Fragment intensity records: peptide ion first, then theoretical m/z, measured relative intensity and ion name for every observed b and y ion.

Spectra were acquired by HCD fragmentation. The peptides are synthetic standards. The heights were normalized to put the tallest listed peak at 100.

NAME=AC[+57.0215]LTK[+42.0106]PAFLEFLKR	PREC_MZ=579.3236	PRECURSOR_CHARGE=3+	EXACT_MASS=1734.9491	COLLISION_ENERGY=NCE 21
m/z | intensidade | atribuição
:-: | :-: | :-:
232.0750 | 38 | b2
345.1591 | 9 | b3
446.2068 | 3 | b4
476.7844 | 1 | y7^2
560.8293 | 21 | y9^2
563.3664 | 2 | y4
616.3123 | 2 | b5
645.8821 | 15 | y10^2
692.4090 | 2 | y5
696.4059 | 55 | y11^2
752.9479 | 100 | y12^2
805.4930 | 2 | y6
832.9633 | 1 | y13^2
1120.6514 | 9 | y9
//

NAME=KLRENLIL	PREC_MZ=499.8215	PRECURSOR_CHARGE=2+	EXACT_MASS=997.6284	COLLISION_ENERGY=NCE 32
m/z | intensidade | atribuição
:-: | :-: | :-:
132.1019 | 16 | y1
245.1860 | 12 | y2
321.1901 | 6 | b5^2
377.7321 | 85 | b6^2
398.2874 | 3 | b3
434.2742 | 42 | b7^2
641.3729 | 13 | b5
754.4570 | 100 | b6
757.4567 | 3 | y6
867.5411 | 22 | b7
870.5407 | 8 | y7
//

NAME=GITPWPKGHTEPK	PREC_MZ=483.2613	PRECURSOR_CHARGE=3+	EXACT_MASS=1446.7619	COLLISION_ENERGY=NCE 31
m/z | intensidade | atribuição
:-: | :-: | :-:
147.1128 | 31 | y1
171.1128 | 81 | b2
244.1656 | 91 | y2
272.1605 | 23 | b3
306.1610 | 2 | y5^2
334.6718 | 3 | y6^2
398.7192 | 20 | y7^2
447.2456 | 56 | y8^2
474.2558 | 10 | y4
487.7640 | 1 | b9^2
538.2878 | 2 | b10^2
540.2853 | 49 | y9^2
588.8116 | 56 | y10^2
602.8091 | 2 | b11^2
611.3148 | 5 | y5
639.3355 | 70 | y11^2
651.3355 | 11 | b12^2
668.3362 | 17 | y6
796.4312 | 9 | y7
893.4839 | 100 | y8
1079.5632 | 7 | y9
//

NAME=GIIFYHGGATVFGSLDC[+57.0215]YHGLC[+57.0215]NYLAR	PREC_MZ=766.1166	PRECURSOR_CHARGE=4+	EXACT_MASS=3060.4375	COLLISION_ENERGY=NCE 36
m/z | intensidade | atribuição
:-: | :-: | :-:
171.1128 | 19 | b2
175.1190 | 28 | y1
284.1969 | 15 | b3
552.2744 | 24 | y9^2
636.3464 | 7 | y5
713.8214 | 19 | y11^2
731.3875 | 7 | b6
771.3348 | 21 | y12^2
788.4090 | 7 | b7
796.3770 | 24 | y6
827.8769 | 7 | y13^2
871.3929 | 17 | y14^2
899.9036 | 50 | y15^2
909.4611 | 19 | y7
916.4676 | 14 | b9
966.4825 | 100 | y8
973.4378 | 26 | y16^2
1017.5153 | 20 | b10
1103.5415 | 52 | y9
1116.5836 | 17 | b11
1266.6049 | 19 | y10
1426.6355 | 6 | y11
1541.6624 | 15 | y12
//

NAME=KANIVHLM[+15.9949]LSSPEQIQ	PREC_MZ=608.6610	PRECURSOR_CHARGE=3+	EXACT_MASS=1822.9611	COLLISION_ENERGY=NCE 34
m/z | intensidade | atribuição
:-: | :-: | :-:
147.0764 | 100 | y1
200.1394 | 2 | b2
260.1605 | 33 | y2
314.1823 | 2 | b3
388.7425 | 3 | b7^2
427.2664 | 4 | b4
462.2602 | 15 | b8^2
518.8022 | 12 | b9^2
526.3348 | 7 | b5
562.3182 | 8 | b10^2
605.8343 | 28 | b11^2
654.3607 | 3 | b12^2
663.3937 | 9 | b6
718.8820 | 15 | b13^2
776.4777 | 10 | b7
782.9113 | 8 | b14^2
839.4532 | 1 | b15^2
923.5131 | 6 | b8
1036.5972 | 6 | b9
1123.6293 | 5 | b10
1210.6613 | 11 | b11
1436.7566 | 3 | b13
//

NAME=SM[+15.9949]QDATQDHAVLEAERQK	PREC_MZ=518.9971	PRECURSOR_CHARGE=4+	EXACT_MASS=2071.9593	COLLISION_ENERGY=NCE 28
m/z | intensidade | atribuição
:-: | :-: | :-:
147.1128 | 15 | y1
235.0747 | 100 | b2
316.1797 | 30 | y5^2
363.1333 | 15 | b3
380.7010 | 10 | y6^2
394.2193 | 20 | y10^3
431.2725 | 5 | y3
432.5616 | 5 | y11^3
437.2431 | 15 | y7^2
478.1602 | 10 | b4
486.7773 | 15 | y8^2
508.9304 | 50 | y13^3
522.2958 | 20 | y9^2
532.6094 | 55 | y14^3
549.1973 | 5 | b5
560.3151 | 15 | y4
570.9517 | 85 | y15^3
590.8253 | 30 | y10^2
613.6379 | 90 | y16^3
631.3522 | 40 | y5
648.3387 | 45 | y11^2
712.3680 | 45 | y12^2
760.3948 | 45 | y6
762.8919 | 55 | y13^2
798.4105 | 55 | y14^2
855.9239 | 30 | y15^2
873.4789 | 30 | y7
//

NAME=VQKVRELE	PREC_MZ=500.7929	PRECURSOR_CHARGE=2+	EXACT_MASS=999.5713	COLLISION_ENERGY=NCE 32
m/z | intensidade | atribuição
:-: | :-: | :-:
148.0604 | 7 | y1
228.1343 | 19 | b2
261.1445 | 3 | y2
370.7243 | 3 | b6^2
387.2294 | 11 | y6^2
427.2664 | 4 | b7^2
451.2587 | 9 | y7^2
455.2976 | 2 | b4
546.2882 | 11 | y4
645.3566 | 34 | y5
740.4413 | 2 | b6
773.4516 | 100 | y6
853.5254 | 2 | b7
901.5101 | 15 | y7
//

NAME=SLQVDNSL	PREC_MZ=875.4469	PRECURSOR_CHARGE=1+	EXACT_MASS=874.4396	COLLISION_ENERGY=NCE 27
m/z | intensidade | atribuição
:-: | :-: | :-:
201.1234 | 28 | b2
329.1819 | 100 | b3
428.2504 | 27 | b4
543.2773 | 20 | b5
547.2722 | 17 | y5
657.3203 | 25 | b6
675.3308 | 20 | y6
744.3522 | 29 | b7
//

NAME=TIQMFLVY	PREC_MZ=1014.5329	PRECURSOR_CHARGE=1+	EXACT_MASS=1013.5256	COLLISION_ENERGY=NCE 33
m/z | intensidade | atribuição
:-: | :-: | :-:
215.1390 | 32 | b2
281.1496 | 8 | y2
343.1976 | 100 | b3
474.2381 | 38 | b4
621.3065 | 26 | b5
734.3906 | 11 | b6
//

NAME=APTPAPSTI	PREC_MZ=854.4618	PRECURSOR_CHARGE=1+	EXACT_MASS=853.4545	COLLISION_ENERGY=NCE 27
m/z | intensidade | atribuição
:-: | :-: | :-:
169.0972 | 5 | b2
233.1496 | 4 | y2
270.1448 | 11 | b3
320.1816 | 2 | y3
367.1976 | 8 | b4
417.2344 | 74 | y4
438.2347 | 43 | b5
488.2715 | 5 | y5
535.2875 | 2 | b6
585.3243 | 100 | y6
622.3195 | 5 | b7
686.3719 | 13 | y7
723.3672 | 7 | b8
783.4247 | 5 | y8
//